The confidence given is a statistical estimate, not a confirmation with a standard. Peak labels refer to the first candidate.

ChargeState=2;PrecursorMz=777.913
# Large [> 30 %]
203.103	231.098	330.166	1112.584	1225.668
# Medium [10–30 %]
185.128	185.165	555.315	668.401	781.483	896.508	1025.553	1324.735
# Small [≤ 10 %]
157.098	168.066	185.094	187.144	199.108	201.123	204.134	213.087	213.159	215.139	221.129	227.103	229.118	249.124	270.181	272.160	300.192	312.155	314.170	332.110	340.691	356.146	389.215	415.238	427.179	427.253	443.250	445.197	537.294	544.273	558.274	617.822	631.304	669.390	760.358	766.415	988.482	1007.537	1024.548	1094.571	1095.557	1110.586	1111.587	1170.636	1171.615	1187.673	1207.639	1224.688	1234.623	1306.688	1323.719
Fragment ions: y1 = 185.13; y2 = 314.17; y3 = 427.25; y4 = 555.32; y5 = 668.40; y6 = 781.48; y7 = 896.51; y8 = 1025.55; y9 = 1112.58; y10 = 1225.67; y11 = 1324.74; b2 = 231.10; b3 = 330.17; b4 = 443.25; y8-18 = 1007.54; y9-18 = 1094.57; y9-17 = 1095.56; b2-18 = 213.09; b3-18 = 312.16; a2 = 203.10; int. VL-28 = 185.17; int. LS = 201.12; int. VL = 213.16; int. EV = 229.12; int. VLS = 300.19; int. SED = 332.11; int. LSED = 445.20
Likeliest peptide: TEVLSEDLLQIER[Label:13C(6)15N(4)]
Conf.: 0.99
Other possibilities: -
PTMs: a heavy SILAC label on R13; Molecular formula: C60[13C]6H113N13[15N]4O25; Calculated monoisotopic mass: 1553.8176 Da; Intensity explained: 80%; Cleavages seen: 11 of 12; Source protein: Rho GTPase-activating protein 17 (ARHGAP17, Q68EM7); Taxon: Homo sapiens

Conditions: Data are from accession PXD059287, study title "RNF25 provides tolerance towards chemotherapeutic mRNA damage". The material is from Homo sapiens. The study asks how cells tolerate RNA damage caused by the chemotherapeutic nucleoside analogue azacytidine, and identifies RNF25 as a resistance factor and GCN1/GCN2 as mediators of the integrated stress response. Triple-SILAC-labelled HAP1 cells of different genotypes (control AAVS, RNF25, GCN1 or GCN2 knockout) were treated with cytidine or azacytidine for 4 hours. Labels were pooled, and ubiquitylome (diGly) and phosphoproteome enrichments were analysed. The sample: strain: HAP1; material: cells; dose: 5 µM; time: 4 hours; extract: diGly (ubiquitin remnant) peptide enrichment. For digestion, trypsin was used. The spectra come from Q Exactive Plus, and fragmentation was by HCD.